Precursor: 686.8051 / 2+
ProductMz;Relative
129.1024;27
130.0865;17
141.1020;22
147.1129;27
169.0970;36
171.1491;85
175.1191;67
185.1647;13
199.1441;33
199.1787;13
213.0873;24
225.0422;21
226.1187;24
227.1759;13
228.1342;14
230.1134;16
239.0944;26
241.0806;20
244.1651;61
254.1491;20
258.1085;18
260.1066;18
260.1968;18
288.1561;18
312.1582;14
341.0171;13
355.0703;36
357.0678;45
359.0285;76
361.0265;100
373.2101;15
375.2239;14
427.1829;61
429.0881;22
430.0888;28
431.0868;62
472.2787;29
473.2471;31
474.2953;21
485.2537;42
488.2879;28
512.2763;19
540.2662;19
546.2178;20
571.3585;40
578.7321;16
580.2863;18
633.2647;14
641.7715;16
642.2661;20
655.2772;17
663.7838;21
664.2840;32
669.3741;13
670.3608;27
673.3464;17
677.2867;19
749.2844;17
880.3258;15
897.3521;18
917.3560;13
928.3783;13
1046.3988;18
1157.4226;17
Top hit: VVQEENQHMQM [moderate, 75%]
Neutral mass: 1371.596 Da
Peak labels:
  546.2178 y4
  917.3560 y7
  1046.3988 y8
  199.1441 b2
  260.1066 y2-H2O
  1157.4226 y9-NH3
  578.7321 y9-H2O++
  171.1491 a2

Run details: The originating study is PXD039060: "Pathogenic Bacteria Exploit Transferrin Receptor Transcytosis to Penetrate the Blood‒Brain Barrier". Source species: Homo sapiens. The sample: strain: HBMEC (human brain microvascular endothelial cells). enzyme=trypsin. Instrument and fragmentation method: Q Exactive HF, HCD.